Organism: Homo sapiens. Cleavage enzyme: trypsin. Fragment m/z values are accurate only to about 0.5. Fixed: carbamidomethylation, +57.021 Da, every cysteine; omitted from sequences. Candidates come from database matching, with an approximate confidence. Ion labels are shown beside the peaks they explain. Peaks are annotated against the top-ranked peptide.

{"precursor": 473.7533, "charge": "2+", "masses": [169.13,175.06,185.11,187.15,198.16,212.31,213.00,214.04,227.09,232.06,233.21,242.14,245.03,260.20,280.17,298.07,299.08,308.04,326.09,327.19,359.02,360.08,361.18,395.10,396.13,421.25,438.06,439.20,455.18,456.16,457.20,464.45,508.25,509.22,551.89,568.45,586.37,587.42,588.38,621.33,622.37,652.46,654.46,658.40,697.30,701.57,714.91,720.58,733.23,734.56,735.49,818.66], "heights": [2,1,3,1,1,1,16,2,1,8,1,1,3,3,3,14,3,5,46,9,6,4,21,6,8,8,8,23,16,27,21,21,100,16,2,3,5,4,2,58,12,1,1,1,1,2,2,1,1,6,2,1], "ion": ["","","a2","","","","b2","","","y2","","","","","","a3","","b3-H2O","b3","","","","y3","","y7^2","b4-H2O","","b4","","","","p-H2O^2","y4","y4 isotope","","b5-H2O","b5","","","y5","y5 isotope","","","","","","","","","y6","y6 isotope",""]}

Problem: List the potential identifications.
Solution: [Delta:H(2)C(2)]-EGLLFEGR (fairly high)

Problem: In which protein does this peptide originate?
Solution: Hexokinase-1 (HK1, P19367), residues 316 to 323.

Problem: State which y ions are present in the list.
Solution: y2, y3, y4, y5, y6 and y7.

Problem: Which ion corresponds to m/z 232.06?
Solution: At m/z 232.06 the ion is y2, which denotes the last 2 residues (GR), charge 1+.

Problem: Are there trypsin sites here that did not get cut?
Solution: No.